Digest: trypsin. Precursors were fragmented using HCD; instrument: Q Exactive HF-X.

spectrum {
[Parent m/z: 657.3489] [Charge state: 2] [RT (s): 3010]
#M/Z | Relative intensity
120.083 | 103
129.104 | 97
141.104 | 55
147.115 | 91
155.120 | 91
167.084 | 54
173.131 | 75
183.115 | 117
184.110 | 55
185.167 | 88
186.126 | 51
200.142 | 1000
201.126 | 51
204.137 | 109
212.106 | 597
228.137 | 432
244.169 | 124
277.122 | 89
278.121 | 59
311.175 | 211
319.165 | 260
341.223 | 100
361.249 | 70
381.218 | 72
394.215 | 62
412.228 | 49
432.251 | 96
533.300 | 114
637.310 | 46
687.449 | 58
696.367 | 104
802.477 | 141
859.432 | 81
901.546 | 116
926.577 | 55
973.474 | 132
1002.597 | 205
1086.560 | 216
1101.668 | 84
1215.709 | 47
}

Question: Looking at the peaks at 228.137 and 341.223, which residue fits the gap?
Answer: The step is 113.086; leucine or isoleucine (L/I) has residue mass 113.084 and matches it.

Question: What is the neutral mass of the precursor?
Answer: 1312.683 Da [(m/z − 1.00728) × 2].

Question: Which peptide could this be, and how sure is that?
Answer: NILNYYTIN[+0.9840]GK
Conf.: 0.99
Could also be: -

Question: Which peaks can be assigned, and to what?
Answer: [(129.104, "y1-H2O"), (147.115, "y1"), (186.126, "y2-H2O"), (200.142, "a2"), (204.137, "y2"), (228.137, "b2"), (319.165, "y3"), (341.223, "b3"), (432.251, "y4"), (533.300, "y5"), (696.367, "y6"), (859.432, "y7"), (973.474, "y8"), (1086.560, "y9")]